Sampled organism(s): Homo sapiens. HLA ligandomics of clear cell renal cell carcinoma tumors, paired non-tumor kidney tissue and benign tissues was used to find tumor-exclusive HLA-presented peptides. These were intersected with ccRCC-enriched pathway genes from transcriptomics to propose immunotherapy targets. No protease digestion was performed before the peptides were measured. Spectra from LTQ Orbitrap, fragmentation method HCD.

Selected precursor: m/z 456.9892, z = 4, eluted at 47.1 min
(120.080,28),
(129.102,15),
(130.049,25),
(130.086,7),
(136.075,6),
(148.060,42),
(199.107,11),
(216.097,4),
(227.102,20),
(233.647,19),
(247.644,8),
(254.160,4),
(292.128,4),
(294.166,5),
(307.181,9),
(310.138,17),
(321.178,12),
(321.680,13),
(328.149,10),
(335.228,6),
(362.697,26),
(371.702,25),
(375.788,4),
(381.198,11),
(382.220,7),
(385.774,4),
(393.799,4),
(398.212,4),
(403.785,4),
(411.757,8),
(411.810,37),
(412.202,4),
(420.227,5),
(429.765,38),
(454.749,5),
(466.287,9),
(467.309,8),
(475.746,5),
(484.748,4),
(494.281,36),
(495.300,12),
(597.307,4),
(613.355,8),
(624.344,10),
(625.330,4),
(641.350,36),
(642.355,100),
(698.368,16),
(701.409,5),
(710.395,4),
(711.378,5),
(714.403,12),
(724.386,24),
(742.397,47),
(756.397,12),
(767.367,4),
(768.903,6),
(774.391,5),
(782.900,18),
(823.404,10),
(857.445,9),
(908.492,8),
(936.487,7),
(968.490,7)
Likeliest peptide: RHSIFTPETNPRAGLE
Confidence in the match: confident
Alternatives: none
Modified residues: none
Calculated mass: 1823.9278 Da
Matched intensity: 71%
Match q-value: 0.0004
Protein: Plasminogen (PLG, P00747)
Organism: Homo sapiens
Observed mass: 1823.928 Da
Order not shown by the fragments: R1-H2, P11-G14
Assigned peaks: 148.060 -> y1 +E, 642.355 -> y6, 321.680 -> y6²⁺, 756.397 -> y7 +N, 857.445 -> y8 +T, 294.166 -> b2 +RH, 381.198 -> b3 +S, 494.281 -> b4 +I, 247.644 -> b4²⁺, 641.350 -> b5 +F, 321.178 -> b5²⁺, 742.397 -> b6 +T, 371.702 -> b6²⁺, 420.227 -> b7²⁺ +P, 968.490 -> b8 +E, 484.748 -> b8²⁺, 782.900 -> b14²⁺, 130.049 -> y1-H2O, 624.344 -> y6-H2O, 625.330 -> y6-NH3, 724.386 -> b6-H2O, 362.697 -> b6-H2O²⁺, 475.746 -> b8-H2O²⁺, 774.391 -> b14-NH3²⁺, 466.287 -> a4, 613.355 -> a5, 714.403 -> a6, 199.107 -> int TP, 216.097 -> int TN, 227.102 -> int PE, 254.160 -> int PR, 310.138 -> int TPE-H2O, 328.149 -> int TPE, 382.220 -> int PRAG, 495.300 -> int PRAGL, 120.080 -> Imm-F